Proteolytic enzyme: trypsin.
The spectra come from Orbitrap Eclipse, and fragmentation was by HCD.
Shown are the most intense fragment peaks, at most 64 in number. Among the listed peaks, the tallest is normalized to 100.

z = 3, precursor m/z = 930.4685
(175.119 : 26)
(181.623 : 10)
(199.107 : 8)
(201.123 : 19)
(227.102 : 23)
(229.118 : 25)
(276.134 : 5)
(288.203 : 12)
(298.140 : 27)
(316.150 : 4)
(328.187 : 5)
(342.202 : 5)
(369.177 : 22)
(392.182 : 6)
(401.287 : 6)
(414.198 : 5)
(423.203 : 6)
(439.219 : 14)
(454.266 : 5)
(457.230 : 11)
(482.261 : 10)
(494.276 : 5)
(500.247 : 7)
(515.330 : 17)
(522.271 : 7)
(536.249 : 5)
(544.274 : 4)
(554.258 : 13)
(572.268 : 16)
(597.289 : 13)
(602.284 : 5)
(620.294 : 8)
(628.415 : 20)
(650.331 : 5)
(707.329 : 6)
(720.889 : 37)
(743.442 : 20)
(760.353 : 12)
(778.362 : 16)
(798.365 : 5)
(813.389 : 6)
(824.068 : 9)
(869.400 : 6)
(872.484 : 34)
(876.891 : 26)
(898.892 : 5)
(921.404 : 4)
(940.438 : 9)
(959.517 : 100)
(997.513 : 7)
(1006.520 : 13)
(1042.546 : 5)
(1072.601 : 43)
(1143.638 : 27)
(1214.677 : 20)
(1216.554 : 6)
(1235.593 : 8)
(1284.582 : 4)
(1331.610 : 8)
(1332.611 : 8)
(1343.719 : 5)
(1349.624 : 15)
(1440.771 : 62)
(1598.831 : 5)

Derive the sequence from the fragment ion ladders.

With m/z 930.4685 and charge 3+, the precursor has a neutral mass of 2788.384 Da.

y ladder from the C-terminus, baseline water + proton = 19.018:
y1 175.119: +156.101 = R
y2 288.203: +113.084 = L/I
y3 401.287: +113.084 = L/I
y4 515.330: +114.043 = N
y5 628.415: +113.085 = L/I
y6 743.442: +115.027 = D
y7 872.484: +129.042 = E
y8 959.517: +87.033 = S
y9 1072.601: +113.084 = L/I
y10 1143.638: +71.037 = A
y11 1214.677: +71.039 = A
y12 1343.719: +129.042 = E
y13 1440.771: +97.052 = P
y15 1598.831: +158.060 = a gap (could be A + S, or G + T, in either order)
The whole peptide (MH+) lies 1190.56 above the last y ion, matching an unassigned stretch

Series: b; read from: N-terminus; start: a proton (1.007):
b2 229.118: +228.111 = a gap (could be D + L/I, or E + V, or M + P, in either order)
b3 342.202: +113.084 = L/I
b4 457.230: +115.028 = D
b5 620.294: +163.064 = Y
b6 707.329: +87.035 = S
b7 778.362: +71.033 = A
b? 1349.624: +571.262 = an unassigned stretch

The complement of y 1598.831 lies 413.21 from b 778.362: an unassigned stretch

Putting the steps together: (228.111 Da)LDYSA(413.21 Da)(158.060 Da)PEAALSEDLNLLR. This is not a full sequence. Mass does not tell L from I, so L stands for either.

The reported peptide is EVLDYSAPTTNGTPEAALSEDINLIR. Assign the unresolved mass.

228.111 = EV (calculated 228.111)
413.21 = PTTN (calculated 413.191)
158.060 = GT (calculated 158.069)
Its calculated mass is 2788.377 Da, and the precursor gives 2788.384.

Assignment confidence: 99%
Labelled peaks: y8 (959.517) | y13 (1440.771) | y9 (1072.601) | y13^2 (720.889) | y7 (872.484) | internal PEA (298.140) | y10 (1143.638) | y1 (175.119) | b2 (229.118) | internal PE (227.102) | internal PEAA (369.177) | y6 (743.442) | y5 (628.415) | y11 (1214.677) | a2 (201.123) | y4 (515.330) | internal PTTNGT (572.268) | b7 (778.362) | b13 (1349.624) | b4-18 (439.219) | y19^2 (1006.520) | b7-18 (760.353) | y2 (288.203) | b4 (457.230) | internal PEAAL (482.261) | b13-18 M+1 (1332.611) | b5 (620.294) | b13-18 (1331.610) | internal PT (199.107) | y19-18^2 (997.513) | y3 (401.287) | b6 (707.329) | internal LDY (392.182) | y12 (1343.719) | internal PTTN (414.198) | b3 (342.202) | b5-18 (602.284) | y15 (1598.831) | internal VLD (328.187)